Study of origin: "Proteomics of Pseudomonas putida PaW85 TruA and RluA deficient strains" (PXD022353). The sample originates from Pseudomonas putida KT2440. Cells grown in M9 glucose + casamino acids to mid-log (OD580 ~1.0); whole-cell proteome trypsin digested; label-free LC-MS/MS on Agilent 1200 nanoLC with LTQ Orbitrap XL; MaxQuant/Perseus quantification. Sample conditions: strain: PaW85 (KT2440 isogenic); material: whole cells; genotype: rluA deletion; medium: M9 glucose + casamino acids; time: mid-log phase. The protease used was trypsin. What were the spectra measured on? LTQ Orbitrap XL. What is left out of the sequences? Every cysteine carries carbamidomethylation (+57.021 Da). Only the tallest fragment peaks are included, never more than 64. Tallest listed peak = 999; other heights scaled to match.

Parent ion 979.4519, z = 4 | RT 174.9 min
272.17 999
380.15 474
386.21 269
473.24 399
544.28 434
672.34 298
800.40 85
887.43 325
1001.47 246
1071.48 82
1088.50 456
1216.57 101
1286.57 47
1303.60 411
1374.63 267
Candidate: SYEVNFDGLVGPTHNYGGLSYGNVASQSNSQQASNPR, probability 90%
Formula: C167H248N50O60; Mass error: -2.7 ppm; Share of listed intensity explained: 100%; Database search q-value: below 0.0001; Species: Pseudomonas putida; Measured neutral mass: 3913.778 Da
Identified fragments:
272.17 y(2)+
380.15 b(3)+
386.21 y(3)+
473.24 y(4)+
544.28 y(5)+
672.34 y(6)+
800.40 y(7)+
887.43 y(8)+
1001.47 y(9)+
1071.48 y(10)-NH3+
1088.50 y(10)+
1216.57 y(11)+
1286.57 y(12)-NH3+
1303.60 y(12)+
1374.63 y(13)+